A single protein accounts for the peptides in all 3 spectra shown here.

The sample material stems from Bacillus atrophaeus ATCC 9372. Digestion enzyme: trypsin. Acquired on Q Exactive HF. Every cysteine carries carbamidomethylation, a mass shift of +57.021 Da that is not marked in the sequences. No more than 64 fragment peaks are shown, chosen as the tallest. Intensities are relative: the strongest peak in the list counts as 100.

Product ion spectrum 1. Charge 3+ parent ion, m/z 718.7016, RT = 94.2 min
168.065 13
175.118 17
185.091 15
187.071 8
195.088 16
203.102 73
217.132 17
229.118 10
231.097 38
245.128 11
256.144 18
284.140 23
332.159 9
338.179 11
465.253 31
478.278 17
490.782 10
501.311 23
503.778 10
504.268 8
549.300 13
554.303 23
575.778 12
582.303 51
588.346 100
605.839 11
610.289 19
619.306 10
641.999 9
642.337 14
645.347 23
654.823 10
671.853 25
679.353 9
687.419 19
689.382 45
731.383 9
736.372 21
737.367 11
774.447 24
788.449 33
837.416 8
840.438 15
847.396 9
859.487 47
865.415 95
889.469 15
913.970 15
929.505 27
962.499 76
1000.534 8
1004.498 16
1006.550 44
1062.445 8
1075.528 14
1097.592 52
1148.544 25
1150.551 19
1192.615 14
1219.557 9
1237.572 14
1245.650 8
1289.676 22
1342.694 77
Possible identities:
1. HGLGIGGSGEPWFAVGKDLEK: high, 99%
Annotation: 504.268 [y4], 689.382 [y6], 788.449 [y7], 859.487 [y8], 1006.550 [y9], 503.778 [y9^2], 1289.676 [y11], 645.347 [y11^2], 195.088 [b2], 478.278 [b5], 679.353 [b8], 736.372 [b9], 865.415 [b10], 1148.544 [b12], 1004.498 [b20^2], 847.396 [b10-H2O], 837.416 [a10]

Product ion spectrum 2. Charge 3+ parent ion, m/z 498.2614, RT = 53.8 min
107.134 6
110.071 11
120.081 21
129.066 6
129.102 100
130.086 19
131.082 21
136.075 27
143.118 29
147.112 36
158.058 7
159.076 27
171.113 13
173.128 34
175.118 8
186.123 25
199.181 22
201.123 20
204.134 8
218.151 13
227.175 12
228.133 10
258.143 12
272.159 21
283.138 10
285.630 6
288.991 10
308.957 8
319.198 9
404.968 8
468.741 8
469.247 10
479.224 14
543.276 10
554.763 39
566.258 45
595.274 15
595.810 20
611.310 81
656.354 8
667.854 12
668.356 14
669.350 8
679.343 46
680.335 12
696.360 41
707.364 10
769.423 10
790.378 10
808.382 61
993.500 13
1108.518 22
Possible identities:
1. TGILDGKEISCTAK: high, 99%
Annotation: 147.112 [y1], 218.151 [y2], 319.198 [y3], 479.224 [y4], 566.258 [y5], 679.343 [y6], 808.382 [y7], 468.741 [y8^2], 993.500 [y9], 1108.518 [y10], 554.763 [y10^2], 611.310 [y11^2], 667.854 [y12^2], 696.360 [y13^2], 159.076 [b2], 272.159 [b3], 129.102 [y1-H2O], 130.086 [y1-NH3], 201.123 [y2-NH3], 790.378 [y7-H2O], 668.356 [b7-NH3], 131.082 [a2], 143.118 [int GI-CO], 171.113 [int GI], 186.123 [int GK], 199.181 [int IL-CO], 227.175 [int IL], 258.143 [int KE]

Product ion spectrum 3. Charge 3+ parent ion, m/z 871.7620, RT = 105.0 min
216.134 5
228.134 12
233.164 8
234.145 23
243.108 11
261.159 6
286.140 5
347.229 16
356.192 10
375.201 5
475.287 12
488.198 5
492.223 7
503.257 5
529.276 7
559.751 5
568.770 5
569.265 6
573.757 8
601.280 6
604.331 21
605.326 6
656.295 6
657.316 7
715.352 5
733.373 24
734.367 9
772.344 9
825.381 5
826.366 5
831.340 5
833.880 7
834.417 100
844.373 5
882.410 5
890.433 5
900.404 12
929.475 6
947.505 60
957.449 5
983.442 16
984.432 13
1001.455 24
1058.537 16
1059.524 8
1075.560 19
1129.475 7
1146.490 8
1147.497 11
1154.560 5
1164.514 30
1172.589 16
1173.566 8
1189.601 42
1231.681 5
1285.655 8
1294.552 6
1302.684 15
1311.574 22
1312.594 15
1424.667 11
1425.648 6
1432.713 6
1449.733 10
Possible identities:
1. GLDENKDQTYFLNQLTEEQLSK: high, 99%
Annotation: 234.145 [y2], 347.229 [y3], 475.287 [y4], 604.331 [y5], 733.373 [y6], 834.417 [y7], 947.505 [y8], 1075.560 [y9], 1189.601 [y10], 1302.684 [y11], 286.140 [b3], 657.316 [b6], 772.344 [b7], 900.404 [b8], 1001.455 [b9], 1164.514 [b10], 1311.574 [b11], 656.295 [b11^2], 1424.667 [b12], 833.880 [b14^2], 890.433 [b15^2], 216.134 [y2-H2O], 715.352 [y6-H2O], 1058.537 [y9-NH3], 529.276 [y9-H2O^2], 1172.589 [y10-NH3], 1285.655 [y11-NH3], 1432.713 [y12-NH3], 983.442 [b9-H2O], 984.432 [b9-NH3], 492.223 [b9-H2O^2], 1146.490 [b10-H2O], 1147.497 [b10-NH3], 573.757 [b10-H2O^2], 1294.552 [b11-NH3], 825.381 [b14-NH3^2], 228.134 [int LN], 233.164 [int FL-CO], 243.108 [int NQ], 261.159 [int FL], 356.192 [int LNQ], 375.201 [int FLN], 488.198 [int TEEQ], 503.257 [int FLNQ]

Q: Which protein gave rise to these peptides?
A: tRNA-specific 2-thiouridylase MnmA (mnmA, A0ABM5LZ82).

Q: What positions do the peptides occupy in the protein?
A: GLDENKDQTYFLNQLTEEQLSK (145-166), HGLGIGGSGEPWFAVGKDLEK (245-265), TGILDGKEISCTAK (294-307).

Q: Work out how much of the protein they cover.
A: Coverage: 57 of 371 residues, 15%.